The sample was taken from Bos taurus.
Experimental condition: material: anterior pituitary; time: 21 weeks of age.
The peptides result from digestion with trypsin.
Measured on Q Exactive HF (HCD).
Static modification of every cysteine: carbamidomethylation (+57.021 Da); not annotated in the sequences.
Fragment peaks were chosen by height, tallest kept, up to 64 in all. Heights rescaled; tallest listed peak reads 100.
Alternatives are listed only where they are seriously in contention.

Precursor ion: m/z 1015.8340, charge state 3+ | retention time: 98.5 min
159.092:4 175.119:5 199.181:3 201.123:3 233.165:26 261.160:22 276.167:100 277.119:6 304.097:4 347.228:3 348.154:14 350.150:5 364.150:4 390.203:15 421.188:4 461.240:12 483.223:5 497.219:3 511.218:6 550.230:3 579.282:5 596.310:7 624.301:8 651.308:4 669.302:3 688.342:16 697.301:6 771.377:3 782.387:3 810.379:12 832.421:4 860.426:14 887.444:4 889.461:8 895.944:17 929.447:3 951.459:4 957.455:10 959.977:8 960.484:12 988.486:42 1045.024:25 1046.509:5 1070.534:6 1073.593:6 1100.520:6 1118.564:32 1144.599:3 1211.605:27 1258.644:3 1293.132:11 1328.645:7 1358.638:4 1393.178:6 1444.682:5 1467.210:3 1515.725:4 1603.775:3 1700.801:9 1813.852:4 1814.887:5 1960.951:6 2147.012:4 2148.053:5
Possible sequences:
1) IFEAYWFLGQAGSSIPSTWPRPYDTR, confident, 99%
Mods: none
Error: -0.6 ppm
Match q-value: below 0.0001
From protein: 5'-3' exonuclease PLD3 (PLD3, Q2KJJ8)
Residues: 247-272
Taxon: Bos taurus
Precursor neutral mass: 3044.480 Da
Residues the ladder does not order: I1-F2, G12-I15, P16-R21, P22-D24
Labelled peaks: 175.119: y1, 276.167: y2, 651.308: y5, 688.342: y11(2+), 860.426: y15(2+), 895.944: y16(2+), 959.977: y17(2+), 988.486: y18(2+), 1045.024: y19(2+), 1118.564: y20(2+), 1211.605: y21(2+), 1293.132: y22(2+), 1328.645: y23(2+), 1393.178: y24(2+), 261.160: b2, 390.203: b3, 461.240: b4, 624.301: b5, 810.379: b6, 957.455: b7, 1070.534: b8, 887.444: y7-17, 1358.638: y11-17, 951.459: y17-17(2+), 233.165: a2, 596.310: a5, 782.387: a6, 201.123: internal SI, 277.119: internal FE, 348.154: internal FEA, 350.150: internal YW, 364.150: internal EAY, 421.188: internal AYW, 497.219: internal YWF, 511.218: internal FEAY, 550.230: internal EAYW, 159.092: imm. W, 960.484: y17(2+) iso1